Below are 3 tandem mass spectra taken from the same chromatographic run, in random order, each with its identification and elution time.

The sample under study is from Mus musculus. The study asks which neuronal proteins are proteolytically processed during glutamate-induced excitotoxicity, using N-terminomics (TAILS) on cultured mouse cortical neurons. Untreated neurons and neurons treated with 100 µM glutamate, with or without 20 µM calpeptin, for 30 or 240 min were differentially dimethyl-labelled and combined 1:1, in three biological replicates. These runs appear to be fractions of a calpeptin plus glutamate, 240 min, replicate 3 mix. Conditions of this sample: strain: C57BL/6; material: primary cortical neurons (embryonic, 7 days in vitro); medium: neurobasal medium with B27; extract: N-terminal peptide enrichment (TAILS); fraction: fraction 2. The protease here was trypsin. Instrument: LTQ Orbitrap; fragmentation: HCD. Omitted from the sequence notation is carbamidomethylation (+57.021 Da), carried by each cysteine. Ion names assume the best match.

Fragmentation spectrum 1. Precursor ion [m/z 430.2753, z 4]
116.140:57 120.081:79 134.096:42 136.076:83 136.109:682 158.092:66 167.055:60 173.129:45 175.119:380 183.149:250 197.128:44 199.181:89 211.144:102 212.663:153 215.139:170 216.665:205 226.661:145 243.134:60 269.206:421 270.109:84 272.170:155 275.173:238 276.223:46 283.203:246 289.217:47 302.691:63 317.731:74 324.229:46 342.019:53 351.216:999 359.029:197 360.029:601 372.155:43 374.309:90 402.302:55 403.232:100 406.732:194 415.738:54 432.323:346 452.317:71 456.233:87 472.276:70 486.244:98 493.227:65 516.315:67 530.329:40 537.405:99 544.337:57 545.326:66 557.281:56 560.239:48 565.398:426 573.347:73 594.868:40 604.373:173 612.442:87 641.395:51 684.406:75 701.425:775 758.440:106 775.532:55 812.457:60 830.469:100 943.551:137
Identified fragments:
y1 175.119
y2 272.170
y3 432.323
y3++ 216.665
y5 604.373
y5++ 302.691
y6 701.425
y6++ 351.216
y7 830.469
y7++ 415.738
y8 943.551
y8++ 472.276
b3 452.317
b3++ 226.661
b4 565.398
b4++ 283.203
b6 775.532
y1-NH3 158.092
y4-NH3 530.329
y6-NH3 684.406
y7-H2O 812.457
y7-H2O++ 406.732
a1 136.109
a4 537.405
LP-CO internal 183.149
LP internal 211.144
LE-CO internal 215.139
LE internal 243.134
PGD internal 270.109
K[Dimethyl:2H(4)]Q internal 289.217
LPI internal 324.229
K[Dimethyl:2H(4)]QL internal 402.302
Possible identities:
  [Dimethyl:2H(4)]-MK[Dimethyl:2H(4)]QLPILEPGDK[Dimethyl:2H(4)]PR (90%)
Eluted at 53.3 min

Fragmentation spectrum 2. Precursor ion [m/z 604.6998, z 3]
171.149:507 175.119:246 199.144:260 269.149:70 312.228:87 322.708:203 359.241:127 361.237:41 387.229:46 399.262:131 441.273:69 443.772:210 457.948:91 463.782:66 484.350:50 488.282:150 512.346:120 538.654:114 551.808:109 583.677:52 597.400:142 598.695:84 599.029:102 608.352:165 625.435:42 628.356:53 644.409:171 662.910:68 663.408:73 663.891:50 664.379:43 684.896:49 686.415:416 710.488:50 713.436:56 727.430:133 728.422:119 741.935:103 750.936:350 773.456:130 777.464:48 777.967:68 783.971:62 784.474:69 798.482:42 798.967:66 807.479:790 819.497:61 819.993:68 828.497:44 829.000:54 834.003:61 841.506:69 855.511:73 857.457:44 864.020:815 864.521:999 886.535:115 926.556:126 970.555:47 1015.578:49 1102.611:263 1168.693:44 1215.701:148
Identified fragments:
y1 175.119
y3 359.241
y4 488.282
y5 644.409
y5++ 322.708
y6 773.456
y6++ 387.229
y7 886.535
y7++ 443.772
y8 1015.578
y9 1102.611
y9++ 551.808
y10 1215.701
y10++ 608.352
y11++ 686.415
y12++ 750.936
y13++ 807.479
y13+++ 538.654
y14++ 864.020
b2 199.144
b3 312.228
b4 441.273
b5 597.400
b6 710.488
b7++ 399.262
b8 926.556
b8++ 463.782
b10 1168.693
b11++ 662.910
b12++ 727.430
b13++ 783.971
b14++ 819.497
y12-H2O++ 741.935
y13-NH3++ 798.967
y14-NH3++ 855.511
a2 171.149
p-H2O+++ 598.695
p-NH3+++ 599.029
ILEK[Dimethyl] internal 512.346
b11++ M+1 663.408
b13++ M+1 784.474
b14++ M+1 819.993
y14++ M+1 864.521
Possible identities:
  [Dimethyl]-GILEK[Dimethyl]ISEIEK[Dimethyl]EIAR (90%)
Eluted at 100.4 min

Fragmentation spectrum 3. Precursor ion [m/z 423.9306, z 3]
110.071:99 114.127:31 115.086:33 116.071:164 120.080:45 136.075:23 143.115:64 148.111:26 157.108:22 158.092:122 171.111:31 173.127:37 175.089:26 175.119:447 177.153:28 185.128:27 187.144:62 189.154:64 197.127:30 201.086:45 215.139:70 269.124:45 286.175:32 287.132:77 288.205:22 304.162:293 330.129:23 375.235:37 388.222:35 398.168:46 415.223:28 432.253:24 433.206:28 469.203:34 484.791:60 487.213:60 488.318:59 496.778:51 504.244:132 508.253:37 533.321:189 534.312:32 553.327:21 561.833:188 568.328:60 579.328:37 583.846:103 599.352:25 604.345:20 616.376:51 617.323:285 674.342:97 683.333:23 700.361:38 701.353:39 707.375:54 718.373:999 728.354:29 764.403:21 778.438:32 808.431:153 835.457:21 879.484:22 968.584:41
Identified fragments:
y1 175.119
y2 288.205
y4 432.253
y5 579.328
y6 707.375
y7 808.431
y8 968.584
y8++ 484.791
y9++ 533.321
y10++ 583.846
y1-H2O 157.108
y1-NH3 158.092
y4-NH3 415.223
a2 177.153
Imm-F 120.080
Possible identities:
  [Dimethyl:2H(4)]-ATPK[Dimethyl:2H(4)]TQFSGLR (90%)
Eluted at 37.9 min